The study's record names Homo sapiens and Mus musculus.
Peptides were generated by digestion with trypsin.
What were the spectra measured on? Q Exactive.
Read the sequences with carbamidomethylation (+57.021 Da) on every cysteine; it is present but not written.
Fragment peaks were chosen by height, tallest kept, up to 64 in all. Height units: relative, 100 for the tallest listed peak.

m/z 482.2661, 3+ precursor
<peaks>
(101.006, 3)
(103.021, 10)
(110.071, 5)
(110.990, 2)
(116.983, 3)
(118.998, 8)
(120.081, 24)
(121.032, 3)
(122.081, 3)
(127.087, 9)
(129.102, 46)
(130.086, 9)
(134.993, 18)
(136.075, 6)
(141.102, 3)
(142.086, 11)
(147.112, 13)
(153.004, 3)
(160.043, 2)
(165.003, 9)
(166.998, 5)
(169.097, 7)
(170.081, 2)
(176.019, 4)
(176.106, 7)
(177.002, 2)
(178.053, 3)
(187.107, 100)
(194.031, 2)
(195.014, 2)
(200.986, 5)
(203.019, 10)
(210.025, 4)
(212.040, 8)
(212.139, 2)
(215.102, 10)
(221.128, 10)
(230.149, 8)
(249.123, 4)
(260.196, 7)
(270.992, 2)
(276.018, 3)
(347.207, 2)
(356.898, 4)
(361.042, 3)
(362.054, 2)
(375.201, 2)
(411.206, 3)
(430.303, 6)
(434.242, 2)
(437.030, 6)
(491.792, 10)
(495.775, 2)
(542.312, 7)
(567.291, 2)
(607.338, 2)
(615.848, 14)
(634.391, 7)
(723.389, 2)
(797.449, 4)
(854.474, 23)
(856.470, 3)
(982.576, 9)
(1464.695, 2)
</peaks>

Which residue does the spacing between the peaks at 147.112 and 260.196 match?
A gap of 113.084 fits leucine or isoleucine (L/I), residue mass 113.084.

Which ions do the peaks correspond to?
147.112	y1
260.196	y2
430.303	y4
634.391	y6
797.449	y7
854.474	y8
982.576	y9
491.792	y9²⁺
542.312	y10²⁺
615.848	y11²⁺
215.102	b2
129.102	y1-H2O
130.086	y1-NH3
607.338	y11-NH3²⁺
187.107	a2
212.139	int. TK-H2O
221.128	int. FT-CO
230.149	int. TK
249.123	int. FT
375.201	int. GFGL
434.242	int. FTKG
120.081	immonium F
136.075	immonium Y

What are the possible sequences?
{"DVFTKGYGFGLIK": "99%"}

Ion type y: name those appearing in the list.
y1, y2, y4, y6, y7, y8, y9, y10 and y11.

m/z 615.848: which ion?
m/z 615.848 represents y11²⁺, namely the last 11 residues (FTKGYGFGLIK), charge 2+.

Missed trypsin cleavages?
1, on the C-terminal side of K5.